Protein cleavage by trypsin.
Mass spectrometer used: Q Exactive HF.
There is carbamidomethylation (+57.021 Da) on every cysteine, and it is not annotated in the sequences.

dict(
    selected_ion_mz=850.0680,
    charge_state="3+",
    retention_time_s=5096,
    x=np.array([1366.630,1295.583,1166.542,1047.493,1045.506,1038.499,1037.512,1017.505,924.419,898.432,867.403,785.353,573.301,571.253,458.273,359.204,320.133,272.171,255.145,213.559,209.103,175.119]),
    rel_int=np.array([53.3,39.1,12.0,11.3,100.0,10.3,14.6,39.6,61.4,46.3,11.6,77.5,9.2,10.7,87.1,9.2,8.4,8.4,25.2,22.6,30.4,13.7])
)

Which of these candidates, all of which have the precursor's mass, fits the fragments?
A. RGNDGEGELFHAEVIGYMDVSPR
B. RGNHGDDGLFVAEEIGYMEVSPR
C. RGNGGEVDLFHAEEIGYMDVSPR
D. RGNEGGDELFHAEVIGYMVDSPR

Pick C, RGNGGEVDLFHAEEIGYMDVSPR. Matched b and y fragment ions: 8 for A, 4 for B, 15 for C and 8 for D.

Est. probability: 0.99
Peak assignments: 1045.506 = b10 | 458.273 = y4 | 785.353 = b8 | 924.419 = y8 | 1366.630 = y12 | 898.432 = b9 | 1017.505 = a10 | 1295.583 = y11 | 209.103 = internal HA | 255.145 = y2-NH3 | 1037.512 = y9 | 175.119 = y1 | 1166.542 = y10 | 867.403 = y7 | 571.253 = b6 | 573.301 = y5 | 359.204 = y3 | 272.171 = y2